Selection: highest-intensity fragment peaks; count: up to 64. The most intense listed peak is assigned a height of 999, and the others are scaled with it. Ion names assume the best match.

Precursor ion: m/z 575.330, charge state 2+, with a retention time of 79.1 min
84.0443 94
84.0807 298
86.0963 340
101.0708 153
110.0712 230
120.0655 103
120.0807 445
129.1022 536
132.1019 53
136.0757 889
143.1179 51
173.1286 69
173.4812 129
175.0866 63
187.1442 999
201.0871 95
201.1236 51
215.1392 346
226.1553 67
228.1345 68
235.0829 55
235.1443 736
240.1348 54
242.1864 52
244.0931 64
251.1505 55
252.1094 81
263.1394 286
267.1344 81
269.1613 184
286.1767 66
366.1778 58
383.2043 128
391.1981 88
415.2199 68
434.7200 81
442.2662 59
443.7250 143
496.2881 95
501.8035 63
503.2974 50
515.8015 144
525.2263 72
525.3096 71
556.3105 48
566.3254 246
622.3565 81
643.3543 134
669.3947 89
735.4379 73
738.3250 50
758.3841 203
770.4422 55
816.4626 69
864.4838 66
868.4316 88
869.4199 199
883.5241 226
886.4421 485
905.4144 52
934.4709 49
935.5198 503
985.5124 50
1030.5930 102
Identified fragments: 84.04 immonium E-H2O, 84.08 immonium K-NH3, 86.10 immonium L/I, 120.07 y1, 120.08 immonium F, 187.14 a2, 215.14 b2, 267.13 y2, 286.18 b3, 415.22 b4, 442.27 b8 2+, 503.30 int KNLF, 515.80 b9 2+, 566.33 precursor-H2O 2+, 622.36 y5, 735.44 y6, 770.44 b7, 864.48 y7, 883.52 b8, 935.52 y8, 1030.59 b9
ID: TIAEIKNLFT - 0.99
Modifications: none
Elemental formula: C53H88N12O16
Calculated monoisotopic mass: 1148.6441 Da
Share of listed intensity explained: 41%
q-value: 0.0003
From protein: Very-long-chain enoyl-CoA reductase (TECR, Q9NZ01)
Protein's organism: Homo sapiens
Likely also present: YVQDFLNHL, charge 2, m/z 574.79; its peaks: 132.10 y1, 263.14 b2, 269.16 y2, 383.20 y3, 391.20 b3, 496.29 y4, 643.35 y5, 758.38 y6, 886.44 y7, 985.51 y8

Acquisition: The sample analysed here came from Homo sapiens. Recorded for this sample: run type: fraction series; strain: SK-N-MC expressing HLA-A*02:01; material: cells; health: Ewing sarcoma; treatment: interferon gamma; dose: 100 IU/mL; time: 24 h; extract: HLA class I peptides (bb7.2 immunoprecipitation); fraction: 9. Keep in mind that nobody digested this sample with a protease before measuring it. Spectra were recorded on Orbitrap Fusion using HCD fragmentation.